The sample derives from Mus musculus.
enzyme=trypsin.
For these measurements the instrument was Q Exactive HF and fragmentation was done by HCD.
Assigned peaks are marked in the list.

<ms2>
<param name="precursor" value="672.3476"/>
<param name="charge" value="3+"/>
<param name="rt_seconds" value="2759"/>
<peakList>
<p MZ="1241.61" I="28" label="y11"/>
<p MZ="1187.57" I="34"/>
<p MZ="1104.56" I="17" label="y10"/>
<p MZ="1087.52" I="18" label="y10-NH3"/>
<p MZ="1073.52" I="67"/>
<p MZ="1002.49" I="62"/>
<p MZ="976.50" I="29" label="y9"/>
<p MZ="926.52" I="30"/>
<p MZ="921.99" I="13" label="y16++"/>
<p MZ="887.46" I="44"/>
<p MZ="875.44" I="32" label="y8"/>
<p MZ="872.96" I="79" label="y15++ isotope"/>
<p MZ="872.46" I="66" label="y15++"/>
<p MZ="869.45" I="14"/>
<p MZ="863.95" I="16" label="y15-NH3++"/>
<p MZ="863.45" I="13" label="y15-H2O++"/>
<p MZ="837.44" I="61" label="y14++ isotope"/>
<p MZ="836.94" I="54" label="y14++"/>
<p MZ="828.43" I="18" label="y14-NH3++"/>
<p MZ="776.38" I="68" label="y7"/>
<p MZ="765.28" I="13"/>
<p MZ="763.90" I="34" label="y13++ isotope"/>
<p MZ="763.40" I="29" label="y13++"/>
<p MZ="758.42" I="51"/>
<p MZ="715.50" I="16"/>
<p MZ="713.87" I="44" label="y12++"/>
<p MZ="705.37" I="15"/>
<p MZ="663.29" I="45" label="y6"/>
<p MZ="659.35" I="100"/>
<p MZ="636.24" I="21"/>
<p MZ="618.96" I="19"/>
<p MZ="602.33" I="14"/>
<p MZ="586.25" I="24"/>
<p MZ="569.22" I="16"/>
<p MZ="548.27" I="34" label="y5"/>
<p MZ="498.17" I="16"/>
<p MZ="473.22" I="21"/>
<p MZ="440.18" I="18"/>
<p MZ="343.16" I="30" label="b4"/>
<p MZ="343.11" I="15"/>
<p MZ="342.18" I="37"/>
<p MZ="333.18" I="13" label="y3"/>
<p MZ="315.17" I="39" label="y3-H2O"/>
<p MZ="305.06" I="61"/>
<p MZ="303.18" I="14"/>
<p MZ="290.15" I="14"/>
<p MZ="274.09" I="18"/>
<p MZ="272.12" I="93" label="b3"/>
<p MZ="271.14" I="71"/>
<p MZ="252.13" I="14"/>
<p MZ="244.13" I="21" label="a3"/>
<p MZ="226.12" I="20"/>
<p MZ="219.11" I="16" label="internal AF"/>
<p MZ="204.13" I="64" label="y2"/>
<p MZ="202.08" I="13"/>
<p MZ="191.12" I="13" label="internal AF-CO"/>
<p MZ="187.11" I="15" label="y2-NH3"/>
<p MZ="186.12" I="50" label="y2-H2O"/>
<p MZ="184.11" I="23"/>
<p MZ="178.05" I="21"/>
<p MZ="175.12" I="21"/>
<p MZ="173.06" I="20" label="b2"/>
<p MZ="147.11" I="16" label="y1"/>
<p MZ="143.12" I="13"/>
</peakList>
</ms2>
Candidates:
  GDVAFVK[+57.0215]HQTVLDNTEGK: 80%
  GDVAFVKH[+57.0215]QTVLDNTEGK: 5%
Localization is not certain.
Neutral mass: 2014.021 Da